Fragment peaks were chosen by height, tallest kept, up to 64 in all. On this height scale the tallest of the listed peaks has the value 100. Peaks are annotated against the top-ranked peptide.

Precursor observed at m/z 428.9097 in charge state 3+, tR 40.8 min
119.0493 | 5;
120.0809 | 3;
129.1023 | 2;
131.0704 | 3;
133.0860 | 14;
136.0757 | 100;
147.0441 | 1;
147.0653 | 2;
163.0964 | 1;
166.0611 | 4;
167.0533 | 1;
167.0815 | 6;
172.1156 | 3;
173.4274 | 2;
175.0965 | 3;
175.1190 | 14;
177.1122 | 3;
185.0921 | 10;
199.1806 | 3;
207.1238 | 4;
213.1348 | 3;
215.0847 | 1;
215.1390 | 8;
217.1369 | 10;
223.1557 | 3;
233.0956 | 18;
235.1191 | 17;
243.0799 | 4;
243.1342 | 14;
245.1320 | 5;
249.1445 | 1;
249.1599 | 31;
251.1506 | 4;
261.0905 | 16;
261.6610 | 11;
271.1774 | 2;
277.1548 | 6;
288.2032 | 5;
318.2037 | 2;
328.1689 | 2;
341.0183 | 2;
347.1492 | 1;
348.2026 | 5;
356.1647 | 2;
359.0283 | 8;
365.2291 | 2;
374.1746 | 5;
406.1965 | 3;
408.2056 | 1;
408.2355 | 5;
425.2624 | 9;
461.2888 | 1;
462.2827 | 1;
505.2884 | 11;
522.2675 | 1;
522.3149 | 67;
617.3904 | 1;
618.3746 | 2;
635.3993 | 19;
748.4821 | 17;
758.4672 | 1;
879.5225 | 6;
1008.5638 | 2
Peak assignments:
mz,ion
136.0757,immonium Y
175.1190,y1
207.1238,int. PH-CO
213.1348,y3++
215.1390,int. LE-CO
217.1369,int. MI-CO
223.1557,int. HI-CO
233.0956,int. EM-CO
235.1191,int. PH
243.0799,int. EM-H2O
243.1342,int. LE
245.1320,int. MI
249.1599,a2
251.1506,int. HI
261.0905,int. EM
261.6610,y4++
271.1774,y2-NH3
277.1548,b2
288.2032,y2
318.2037,y5++
348.2026,int. LPH
356.1647,int. LEM-H2O
374.1746,int. LEM
406.1965,b3
408.2355,y3-NH3
425.2624,y3
461.2888,int. ILPH
505.2884,y4-NH3
522.3149,y4
618.3746,y5-NH3
635.3993,y5
748.4821,y6
879.5225,y7
1008.5638,y8
Leading candidate: YLEMILPHIR - 99%
PTMs: none; Backbone bonds with an ion: 8 of 9; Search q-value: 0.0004; Measured neutral mass: 1283.707 Da; Stretches of unproven order: Y1-L2

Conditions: Peptides were produced with trypsin as the protease. Fragmentation was carried out by HCD, with Orbitrap Fusion as the instrument.